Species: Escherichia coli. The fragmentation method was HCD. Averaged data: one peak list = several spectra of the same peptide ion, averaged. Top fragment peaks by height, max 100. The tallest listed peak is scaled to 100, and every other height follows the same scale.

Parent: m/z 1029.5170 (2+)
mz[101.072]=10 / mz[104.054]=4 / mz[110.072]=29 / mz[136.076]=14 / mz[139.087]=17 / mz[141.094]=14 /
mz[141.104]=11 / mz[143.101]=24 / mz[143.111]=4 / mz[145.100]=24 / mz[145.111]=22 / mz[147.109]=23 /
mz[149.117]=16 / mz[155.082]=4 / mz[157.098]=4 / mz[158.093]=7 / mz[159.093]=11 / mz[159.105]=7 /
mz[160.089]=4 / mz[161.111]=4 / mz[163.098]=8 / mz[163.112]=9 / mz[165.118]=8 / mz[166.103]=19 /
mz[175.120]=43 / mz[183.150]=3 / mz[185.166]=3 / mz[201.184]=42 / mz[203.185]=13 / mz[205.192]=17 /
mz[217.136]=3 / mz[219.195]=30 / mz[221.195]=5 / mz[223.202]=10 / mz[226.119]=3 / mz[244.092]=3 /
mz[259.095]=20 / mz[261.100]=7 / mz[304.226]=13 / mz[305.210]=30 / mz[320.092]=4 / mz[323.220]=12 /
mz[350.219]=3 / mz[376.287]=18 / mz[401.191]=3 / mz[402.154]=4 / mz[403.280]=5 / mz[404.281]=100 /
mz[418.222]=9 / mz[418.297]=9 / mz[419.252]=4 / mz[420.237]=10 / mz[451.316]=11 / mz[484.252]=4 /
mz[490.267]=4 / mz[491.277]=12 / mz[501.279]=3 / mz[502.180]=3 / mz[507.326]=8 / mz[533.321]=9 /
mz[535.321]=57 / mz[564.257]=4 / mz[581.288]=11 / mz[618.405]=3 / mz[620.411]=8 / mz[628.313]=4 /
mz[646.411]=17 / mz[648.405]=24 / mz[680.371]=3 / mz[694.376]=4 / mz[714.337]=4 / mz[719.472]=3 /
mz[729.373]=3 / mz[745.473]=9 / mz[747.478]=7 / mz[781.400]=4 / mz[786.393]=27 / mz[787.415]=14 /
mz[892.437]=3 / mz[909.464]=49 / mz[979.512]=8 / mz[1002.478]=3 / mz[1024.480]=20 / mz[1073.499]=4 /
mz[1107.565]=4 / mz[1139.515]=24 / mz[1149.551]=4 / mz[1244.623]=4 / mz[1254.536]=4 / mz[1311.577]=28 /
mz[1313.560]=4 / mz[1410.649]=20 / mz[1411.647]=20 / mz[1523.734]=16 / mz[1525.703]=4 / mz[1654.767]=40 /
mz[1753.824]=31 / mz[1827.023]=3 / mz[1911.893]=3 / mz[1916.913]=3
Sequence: (+304.21)-VMIVGDDDQSIYGWR (confident)
Chemical formula: C84[13C]7H140N23[15N]O28S
Monoisotopic mass: 2057.0195 Da
Share of listed intensity explained: 48%
Cleavages seen: 13 of 14
Protein's organism: Escherichia coli
Residues whose order the peaks leave open: G13-W14
Peaks accounted for: 175.12 is y_1, 418.22 is y_3, 581.29 is y_4, 694.38 is y_5, 781.40 is y_6, 909.46 is y_7, 1024.48 is y_8, 1139.52 is y_9, 1254.54 is y_10, 1311.58 is y_11, 1410.65 is y_12, 1523.73 is y_13, 1654.77 is y_14, 404.28 is b_1, 535.32 is b_2, 648.41 is b_3, 747.48 is b_4, 1149.55 is b_8, 158.09 is y_1-17, 401.19 is y_3-17, 564.26 is y_4-17, 892.44 is y_7-17, 376.29 is a_1, 507.33 is a_2, 620.41 is a_3, 157.10 is internal VG, 244.09 is internal DQ, 101.07 is imm. Q, 104.05 is imm. M, 136.08 is imm. Y, 159.09 is imm. W, 305.21 is intact tag, 1411.65 is y_12 isotope